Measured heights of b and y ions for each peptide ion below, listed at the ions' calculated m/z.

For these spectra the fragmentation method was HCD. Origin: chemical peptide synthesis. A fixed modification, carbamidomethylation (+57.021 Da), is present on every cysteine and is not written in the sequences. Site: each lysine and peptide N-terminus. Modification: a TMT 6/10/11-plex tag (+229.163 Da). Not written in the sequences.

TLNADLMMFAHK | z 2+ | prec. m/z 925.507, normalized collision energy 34
    (331.218,360) (b1)
    (376.276,999) (y1)
    (444.302,260) (b2)
    (513.335,749) (y2)
    (558.345,280) (b3)
    (584.372,370) (y3)
    (629.382,130) (b4)
    (731.440,260) (y4)
    (737.873,60) (b11^2)
    (744.409,799) (b5)
    (857.493,340) (b6)
    (862.481,250) (y5)
    (988.534,380) (b7)
    (993.521,230) (y6)
    (1106.605,340) (y7)
    (1119.574,290) (b8)
    (1221.632,140) (y8)
    (1266.642,290) (b9)
    (1292.669,90) (y9)
    (1337.679,310) (b10)
    (1406.712,130) (y10)
    (1474.738,130) (b11)
    (1519.796,150) (y11)

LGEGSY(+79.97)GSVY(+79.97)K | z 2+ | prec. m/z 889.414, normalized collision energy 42
    (343.254,949) (b1)
    (376.276,999) (y1)
    (400.276,589) (b2)
    (529.318,769) (b3)
    (586.340,260) (b4)
    (619.305,430) (y2)
    (673.372,290) (b5)
    (718.374,130) (y3)
    (805.406,130) (y4)
    (862.427,190) (y5)
    (916.401,60) (b6)
    (973.423,60) (b7)
    (1060.455,30) (b8)
    (1159.523,50) (b9)

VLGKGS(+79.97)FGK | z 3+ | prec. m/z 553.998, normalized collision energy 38
    (329.239,999) (b1)
    (376.276,220) (y1)
    (428.805,280) (b4^2)
    (433.297,340) (y2)
    (442.323,420) (b2)
    (457.315,270) (b5^2)
    (499.344,130) (b3)
    (540.815,20) (b6^2)
    (580.366,569) (y3)
    (609.836,100) (y7^2)
    (666.378,130) (y8^2)

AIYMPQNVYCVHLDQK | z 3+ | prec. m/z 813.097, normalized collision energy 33
    (301.207,173) (b1)
    (376.276,230) (y1)
    (414.291,250) (b2)
    (435.256,327) (y5^2)
    (484.790,58) (y6^2)
    (504.334,480) (y2)
    (564.805,77) (y7^2)
    (577.355,384) (b3)
    (619.361,500) (y3)
    (646.337,77) (y8^2)
    (708.395,999) (b4)
    (732.445,442) (y4)
    (805.448,19) (b5)
    (853.423,38) (b12^2)
    (865.448,58) (y12^2)
    (869.504,346) (y5)
    (933.507,96) (b6)
    (1047.549,135) (b7)
    (1128.603,77) (y7)
    (1146.618,77) (b8)
    (1291.667,77) (y8)
    (1309.681,19) (b9)

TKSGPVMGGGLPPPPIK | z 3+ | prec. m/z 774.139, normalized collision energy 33
    (293.710,200) (y3^2)
    (331.218,30) (b1)
    (342.236,659) (y4^2)
    (344.742,10) (b2^2)
    (376.276,310) (y1)
    (388.258,20) (b3^2)
    (390.763,330) (y5^2)
    (416.768,130) (b4^2)
    (439.289,200) (y6^2)
    (465.295,50) (b5^2)
    (489.360,100) (y2)
    (514.829,280) (b6^2)
    (580.349,180) (b7^2)
    (586.413,639) (y3)
    (608.860,140) (b8^2)
    (637.371,310) (b9^2)
    (665.881,939) (b10^2)
    (683.465,999) (y4)
    (688.476,70) (b2)
    (722.423,230) (b11^2)
    (773.455,50) (y14^2)
    (775.508,60) (b3)
    (780.518,420) (y5)
    (832.529,90) (b4)
    (877.571,250) (y6)
    (929.582,10) (b5)
    (1028.651,80) (b6)
    (1159.691,60) (b7)
    (1216.712,30) (b8)
    (1273.734,50) (b9)
    (1330.755,300) (b10)
    (1443.839,130) (b11)

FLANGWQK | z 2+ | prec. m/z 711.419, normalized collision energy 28
    (376.276,779) (y1)
    (377.239,999) (b1)
    (490.323,909) (b2)
    (504.334,430) (y2)
    (561.360,679) (b3)
    (675.403,539) (b4)
    (690.414,310) (y3)
    (732.424,270) (b5)
    (747.435,569) (y4)
    (861.478,729) (y5)
    (918.503,320) (b6)
    (932.515,839) (y6)
    (1045.599,719) (y7)
    (1046.562,559) (b7)

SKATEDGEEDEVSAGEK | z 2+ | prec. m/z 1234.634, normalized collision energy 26
    (376.276,310) (y1)
    (505.318,60) (y2)
    (562.340,200) (y3)
    (633.377,140) (y4)
    (674.460,100) (b2)
    (720.409,260) (y5)
    (745.497,90) (b3)
    (760.878,30) (b10^2)
    (819.477,110) (y6)
    (825.399,20) (b11^2)
    (846.545,40) (b4)
    (948.520,370) (y7)
    (975.588,130) (b5)
    (1047.000,20) (b16^2)
    (1063.547,90) (y8)
    (1076.536,30) (y16^2)
    (1090.615,999) (b6)
    (1192.589,80) (y9)
    (1276.678,70) (b8)
    (1378.654,749) (y11)
    (1405.721,60) (b9)
    (1493.680,80) (y12)
    (1520.748,280) (b10)
    (1649.791,70) (b11)
    (1748.859,70) (b12)
    (1794.808,30) (y15)
    (1835.891,30) (b13)
    (1906.928,40) (b14)

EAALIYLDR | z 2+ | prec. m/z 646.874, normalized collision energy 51
    (175.119,649) (y1)
    (290.146,50) (y2)
    (340.192,40) (y5^2)
    (359.213,380) (b1)
    (403.230,20) (y3)
    (430.250,599) (b2)
    (432.253,20) (y7^2)
    (501.287,999) (b3)
    (566.293,30) (y4)
    (614.371,430) (b4)
    (679.377,20) (y5)
    (727.455,50) (b5)
    (934.536,10) (y8)